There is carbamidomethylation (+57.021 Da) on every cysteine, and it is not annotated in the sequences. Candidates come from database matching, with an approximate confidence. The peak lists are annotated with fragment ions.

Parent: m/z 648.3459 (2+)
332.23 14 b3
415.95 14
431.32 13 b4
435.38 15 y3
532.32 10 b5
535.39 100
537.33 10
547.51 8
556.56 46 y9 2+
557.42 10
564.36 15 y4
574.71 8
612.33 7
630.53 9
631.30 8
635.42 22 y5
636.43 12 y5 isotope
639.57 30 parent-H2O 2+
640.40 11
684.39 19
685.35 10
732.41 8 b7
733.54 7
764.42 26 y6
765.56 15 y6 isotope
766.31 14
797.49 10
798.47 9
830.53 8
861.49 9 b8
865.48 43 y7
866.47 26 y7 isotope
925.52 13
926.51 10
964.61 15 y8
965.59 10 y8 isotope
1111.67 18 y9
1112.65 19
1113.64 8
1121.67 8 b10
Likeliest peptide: AIFVTEAEFLR, probability 99%
Theoretical neutral mass: 1294.6921 Da
Share of listed intensity explained: 53%
Bond coverage: 8 of 10
Protein match: RRM domain-containing protein (CHLRE_12g549100v5, A0A2K3D6A2)
Residues: 379-389
Species: Chlamydomonas reinhardtii
Neutral mass: 1294.677 Da

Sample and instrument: The sample was taken from Chlamydomonas reinhardtii. Sample conditions: run type: fraction series; strain: UTEX 2337 (cell wall-less); material: whole cells; extract: nuclear extract (CelLytic PN kit); method: size exclusion fractionation (BioSep-SEC-s4000), Orbitrap Fusion; fraction: 34. Digestion enzyme: trypsin. Expect fragment mass errors of up to 0.5 m/z.